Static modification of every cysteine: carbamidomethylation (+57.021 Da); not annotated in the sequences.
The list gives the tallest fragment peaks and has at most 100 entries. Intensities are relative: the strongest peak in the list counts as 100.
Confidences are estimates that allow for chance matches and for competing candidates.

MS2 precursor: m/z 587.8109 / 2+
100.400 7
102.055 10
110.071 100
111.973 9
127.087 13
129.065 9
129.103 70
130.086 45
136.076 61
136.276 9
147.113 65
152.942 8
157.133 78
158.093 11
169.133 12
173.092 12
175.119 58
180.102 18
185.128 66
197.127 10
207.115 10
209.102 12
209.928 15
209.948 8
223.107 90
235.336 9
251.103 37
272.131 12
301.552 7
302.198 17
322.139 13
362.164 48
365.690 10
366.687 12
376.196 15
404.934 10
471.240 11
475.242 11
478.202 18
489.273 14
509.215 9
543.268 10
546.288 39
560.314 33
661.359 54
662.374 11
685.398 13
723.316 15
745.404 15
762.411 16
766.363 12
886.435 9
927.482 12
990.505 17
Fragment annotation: 157.133 [a2], 158.093 [y1-NH3], 175.119 [y1], 185.128 [b2], 272.131 [y2-NH3], 376.196 [y3], 489.273 [y4], 560.314 [y5], 661.359 [y6], 762.411 [y7], 990.505 [y9]
First choice: IANNTTALSNR
Confidence: 99%
Other possibilities: none found
PTMs: none; Molecular formula: C47H83N17O18; Monoisotopic mass: 1173.6102 Da; Precursor mass error: -2.5 ppm; Share of listed intensity explained: 29%; Bonds covered: 7 of 10; Protein match: Uncharacterized protein (PHATRDRAFT_45205, B7FWU2); Position in protein: 185-195; Order taken from the database: I1-A2, S9-N10

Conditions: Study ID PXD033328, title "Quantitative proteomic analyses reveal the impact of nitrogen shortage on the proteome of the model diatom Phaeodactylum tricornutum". The sample originates from Phaeodactylum tricornutum. The study provides a reference proteome of the model diatom Phaeodactylum tricornutum under nitrogen shortage. Cells were grown for 7 days in triplicate flasks in nitrogen-rich (10N10P) or nitrate-free (00N10P) artificial seawater medium, and proteomes were compared by label-free quantitative proteomics. Sample details: strain: Pt1 CCMP2561; material: cells; time: 7 days. The protease used was trypsin. Instrument and fragmentation method: Q Exactive HF, HCD.